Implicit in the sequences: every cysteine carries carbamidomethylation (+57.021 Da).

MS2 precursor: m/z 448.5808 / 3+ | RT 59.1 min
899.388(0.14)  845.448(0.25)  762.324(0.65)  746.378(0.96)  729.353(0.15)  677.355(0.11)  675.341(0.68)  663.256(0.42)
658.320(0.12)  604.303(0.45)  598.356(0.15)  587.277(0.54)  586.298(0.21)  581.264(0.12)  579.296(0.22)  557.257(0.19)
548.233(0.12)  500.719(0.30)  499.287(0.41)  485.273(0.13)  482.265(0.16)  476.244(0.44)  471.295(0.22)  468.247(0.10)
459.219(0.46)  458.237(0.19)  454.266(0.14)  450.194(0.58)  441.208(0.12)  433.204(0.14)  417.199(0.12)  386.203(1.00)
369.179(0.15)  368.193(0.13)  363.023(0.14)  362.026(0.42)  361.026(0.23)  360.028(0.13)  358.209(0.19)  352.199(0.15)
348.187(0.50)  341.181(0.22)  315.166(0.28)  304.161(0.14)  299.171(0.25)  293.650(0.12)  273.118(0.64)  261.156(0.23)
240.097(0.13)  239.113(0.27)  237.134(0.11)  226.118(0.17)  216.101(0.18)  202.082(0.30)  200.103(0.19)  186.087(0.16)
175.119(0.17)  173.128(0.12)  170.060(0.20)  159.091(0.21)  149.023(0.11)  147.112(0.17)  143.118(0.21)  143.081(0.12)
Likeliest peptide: LSNALVAAQQSNK, 99%
PTMs: none
Molecular formula: C56H98N18O20
Theoretical neutral mass: 1342.7205 Da
Intensity explained: 59%
Backbone bonds with an ion: 10 of 12
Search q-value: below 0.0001
Annotated peaks: [(147.112, "y1"), (261.156, "y2"), (348.187, "y3"), (476.244, "y4"), (604.303, "y5"), (675.341, "y6"), (746.378, "y7"), (845.448, "y8"), (315.166, "b3"), (386.203, "b4"), (499.287, "b5"), (598.356, "b6"), (458.237, "y4-H2O"), (459.219, "y4-NH3"), (586.298, "y5-H2O"), (587.277, "y5-NH3"), (293.650, "y5-H2O 2+"), (658.320, "y6-NH3"), (729.353, "y7-NH3"), (368.193, "b4-H2O"), (369.179, "b4-NH3"), (482.265, "b5-NH3"), (173.128, "a2"), (358.209, "a4"), (471.295, "a5"), (143.081, "AA internal"), (186.087, "NA internal"), (200.103, "AQ internal"), (202.082, "SN internal"), (273.118, "SNA internal"), (299.171, "NAL internal")]
Looks chimeric with: GGILTHVDDEER/3 at m/z 447.55, with y1 175.119, y2 304.161, y3 433.204, y4 548.233, y5 663.256, y6 762.324, y7 899.388

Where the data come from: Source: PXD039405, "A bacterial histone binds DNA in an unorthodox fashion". Sample details: organism: Bdellovibrio bacteriovorus; material: cells; extract: whole cell extract; method: Q Exactive, HCD, 120 min gradient. The digest was prepared with trypsin. Fragmentation = HCD.